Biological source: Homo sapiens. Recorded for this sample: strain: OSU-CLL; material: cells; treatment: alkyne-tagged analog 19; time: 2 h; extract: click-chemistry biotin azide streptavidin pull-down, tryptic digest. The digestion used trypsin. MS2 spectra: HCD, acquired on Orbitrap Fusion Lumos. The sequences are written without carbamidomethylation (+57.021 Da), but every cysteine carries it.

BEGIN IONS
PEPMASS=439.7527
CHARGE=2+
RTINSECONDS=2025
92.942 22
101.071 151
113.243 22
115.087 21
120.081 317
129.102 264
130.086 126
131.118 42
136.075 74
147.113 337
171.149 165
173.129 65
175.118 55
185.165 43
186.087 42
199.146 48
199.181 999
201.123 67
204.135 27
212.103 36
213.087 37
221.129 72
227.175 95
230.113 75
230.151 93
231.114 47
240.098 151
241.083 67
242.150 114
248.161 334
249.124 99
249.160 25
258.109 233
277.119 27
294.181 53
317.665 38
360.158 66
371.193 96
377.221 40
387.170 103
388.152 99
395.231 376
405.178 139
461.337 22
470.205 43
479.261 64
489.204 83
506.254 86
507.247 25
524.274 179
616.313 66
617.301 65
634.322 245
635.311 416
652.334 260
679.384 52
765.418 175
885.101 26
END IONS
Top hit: LIQEFTK
Confidence: 0.99
Elemental formula: C41H67N9O12
Theoretical neutral mass: 877.4909 Da
Intensity explained: 78%
Protein's organism: Homo sapiens
Order not shown by the fragments: none
Fragment annotation: 199.181 is a_2; 635.311 is y_5-NH3; 395.231 is y_3; 147.113 is y_1; 248.161 is y_2; 120.081 is imm. F; 129.102 is y_1-H2O; 652.334 is y_5; 634.322 is y_5-H2O; 258.109 is internal QE; 524.274 is y_4; 765.418 is y_6; 240.098 is internal QE-H2O; 101.071 is imm. Q; 405.178 is internal QEF; 130.086 is y_1-NH3; 242.150 is internal IQ; 387.170 is internal QEF-H2O; 249.124 is internal FT; 371.193 is internal IQE; 227.175 is b_2; 230.151 is y_2-H2O; 230.113 is internal QE-CO; 221.129 is internal FT-CO; 231.114 is internal FT-H2O; 377.221 is y_3-H2O; 317.665 is y_5-H2O++; 277.119 is internal EF; 507.247 is y_4-NH3